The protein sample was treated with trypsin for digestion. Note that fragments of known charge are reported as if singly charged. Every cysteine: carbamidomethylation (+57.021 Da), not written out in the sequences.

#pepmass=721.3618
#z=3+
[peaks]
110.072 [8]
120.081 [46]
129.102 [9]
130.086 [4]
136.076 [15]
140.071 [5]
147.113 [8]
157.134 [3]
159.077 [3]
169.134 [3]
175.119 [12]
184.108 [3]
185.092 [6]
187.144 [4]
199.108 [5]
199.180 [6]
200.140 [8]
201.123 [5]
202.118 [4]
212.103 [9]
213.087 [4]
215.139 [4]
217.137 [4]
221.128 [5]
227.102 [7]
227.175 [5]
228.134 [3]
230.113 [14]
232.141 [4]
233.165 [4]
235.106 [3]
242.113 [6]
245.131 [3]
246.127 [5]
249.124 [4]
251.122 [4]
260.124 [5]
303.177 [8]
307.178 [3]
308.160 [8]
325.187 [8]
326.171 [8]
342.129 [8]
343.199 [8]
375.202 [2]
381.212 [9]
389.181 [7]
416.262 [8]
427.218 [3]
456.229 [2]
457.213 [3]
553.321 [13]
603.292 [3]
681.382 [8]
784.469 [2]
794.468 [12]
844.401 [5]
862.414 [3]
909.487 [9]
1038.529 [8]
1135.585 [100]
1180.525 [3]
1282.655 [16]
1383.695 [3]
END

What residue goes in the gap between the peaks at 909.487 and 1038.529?
Between the peaks lies a gap of 129.042, matching glutamate (E), for which the residue mass is 129.043.

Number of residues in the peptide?
19 residues in total.

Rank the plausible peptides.
QTLMFSATFPEDIQHLAGR
Confidence: near certain, 99%
Other possibilities: n/a

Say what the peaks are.
110.072	H immonium
120.081	F immonium
159.077	internal-SA
175.119	y1
187.144	internal-TL-CO
199.108	internal-PE-CO
202.118	a2
212.103	b2-H2O
213.087	b2-NH3
215.139	internal-TL
217.137	internal-LM-CO
221.128	internal-TF-CO
227.102	internal-PE
230.113	b2
232.141	y2
235.106	internal-FS
242.113	internal-SAT-H2O
245.131	internal-LM
249.124	internal-TF
260.124	internal-SAT
303.177	y3
325.187	b3-H2O
326.171	b3-NH3
342.129	internal-PED
343.199	b3
416.262	y4
456.229	b4-H2O
457.213	b4-NH3
553.321	y5
603.292	b5-H2O
681.382	y6
794.468	y7
862.414	b8-H2O
909.487	y8
1038.529	y9
1135.585	y10
1282.655	y11
1383.695	y12

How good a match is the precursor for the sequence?
From the calculated m/z, 721.3615, an error of +0.4 ppm follows.

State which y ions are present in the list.
y1, y2, y3, y4, y5, y6, y7, y8, y9, y10, y11 and y12.